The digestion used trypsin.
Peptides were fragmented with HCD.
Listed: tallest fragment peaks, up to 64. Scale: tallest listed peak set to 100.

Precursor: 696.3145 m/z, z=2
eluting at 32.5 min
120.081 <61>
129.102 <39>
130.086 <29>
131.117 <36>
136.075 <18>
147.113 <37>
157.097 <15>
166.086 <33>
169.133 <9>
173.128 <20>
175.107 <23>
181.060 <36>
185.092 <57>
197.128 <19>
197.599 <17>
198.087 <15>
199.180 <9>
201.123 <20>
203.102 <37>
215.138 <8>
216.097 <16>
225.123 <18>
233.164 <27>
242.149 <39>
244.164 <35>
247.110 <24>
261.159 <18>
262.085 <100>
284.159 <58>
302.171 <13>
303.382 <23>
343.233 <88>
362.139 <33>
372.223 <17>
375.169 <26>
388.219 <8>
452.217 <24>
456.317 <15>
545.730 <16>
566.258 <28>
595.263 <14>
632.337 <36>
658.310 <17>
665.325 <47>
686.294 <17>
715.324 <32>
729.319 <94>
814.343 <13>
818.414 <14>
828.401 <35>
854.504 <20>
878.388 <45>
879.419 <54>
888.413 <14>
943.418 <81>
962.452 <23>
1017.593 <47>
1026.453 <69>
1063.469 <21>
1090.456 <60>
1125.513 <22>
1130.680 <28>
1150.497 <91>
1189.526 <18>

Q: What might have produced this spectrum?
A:
#1 TTVM[Oxidation]DVYNSM[Oxidation]AK 0.99

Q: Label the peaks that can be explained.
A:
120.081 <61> unknown
129.102 <39> y1-H2O
130.086 <29> y1-NH3
131.117 <36> unknown
136.075 <18> imm. Y
147.113 <37> y1
157.097 <15> unknown
166.086 <33> unknown
169.133 <9> unknown
173.128 <20> unknown
175.107 <23> a2
181.060 <36> unknown
185.092 <57> b2-H2O
197.128 <19> unknown
197.599 <17> unknown
198.087 <15> unknown
199.180 <9> unknown
201.123 <20> y2-NH3
203.102 <37> b2
215.138 <8> unknown
216.097 <16> unknown
225.123 <18> unknown
233.164 <27> unknown
242.149 <39> unknown
244.164 <35> unknown
247.110 <24> unknown
261.159 <18> unknown
262.085 <100> unknown
284.159 <58> b3-H2O
302.171 <13> b3
303.382 <23> unknown
343.233 <88> unknown
362.139 <33> int VM[Oxidation]D
372.223 <17> unknown
375.169 <26> unknown
388.219 <8> y4-CH4SO
452.217 <24> y4
456.317 <15> unknown
545.730 <16> y9++
566.258 <28> y5
595.263 <14> y10++
632.337 <36> unknown
658.310 <17> unknown
665.325 <47> y6-CH4SO
686.294 <17> unknown
715.324 <32> unknown
729.319 <94> y6
814.343 <13> unknown
818.414 <14> unknown
828.401 <35> unknown
854.504 <20> unknown
878.388 <45> unknown
879.419 <54> y8-CH4SO
888.413 <14> unknown
943.418 <81> y8
962.452 <23> unknown
1017.593 <47> unknown
1026.453 <69> y9-CH4SO
1063.469 <21> unknown
1090.456 <60> y9
1125.513 <22> unknown
1130.680 <28> unknown
1150.497 <91> unknown
1189.526 <18> y10
Probably co-isolated: NM[Oxidation]IYNGQVIPVK, charge 2, m/z 696.37; its peaks: b2 262.085, y3 343.233, b3 375.169, y4 456.317, y8 854.504